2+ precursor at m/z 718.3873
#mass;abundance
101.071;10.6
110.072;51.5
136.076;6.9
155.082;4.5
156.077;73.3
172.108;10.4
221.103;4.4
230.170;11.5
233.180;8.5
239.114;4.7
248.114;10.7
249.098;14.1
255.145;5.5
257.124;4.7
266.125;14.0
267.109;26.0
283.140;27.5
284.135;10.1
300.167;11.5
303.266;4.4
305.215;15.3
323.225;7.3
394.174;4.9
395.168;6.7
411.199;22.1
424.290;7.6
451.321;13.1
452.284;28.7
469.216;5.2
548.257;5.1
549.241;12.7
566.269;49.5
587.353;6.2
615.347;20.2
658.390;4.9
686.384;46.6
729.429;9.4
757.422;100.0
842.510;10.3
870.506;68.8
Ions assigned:
101.071	Q immonium
110.072	H immonium
136.076	Y immonium
155.082	int(PG)
156.077	y1
257.124	int(QQ)
266.125	y2-H2O
267.109	y2-NH3
283.140	int(PGQ)
284.135	y2
305.215	cleaved tag
395.168	y3-NH3
411.199	int(PGQQ)
424.290	a1
452.284	b1
469.216	y4
549.241	y5-NH3
566.269	y5
587.353	a2
615.347	b2
658.390	a3
686.384	b3
729.429	a4
757.422	b4
842.510	a5
870.506	b5
Best candidate: (+304.21)-FYAALPGQQH (99%)
Chemical formula: C61[13C]7H99N15[15N]2O17
Calculated monoisotopic mass: 1434.7580 Da
Precursor mass error: +1.4 ppm
Explained intensity: 85%
Precursor neutral mass: 1434.760 Da
Residues whose order the peaks leave open: G7-Q8

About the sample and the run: Organism: Homo sapiens. Experimental condition: material: cells; health: childhood B cell precursor acute lymphoblastic leukemia; extract: soluble protein after heat treatment; fraction: 55. Proteins were cut into peptides with trypsin. Fragment spectra were generated by HCD and measured on Q Exactive HF.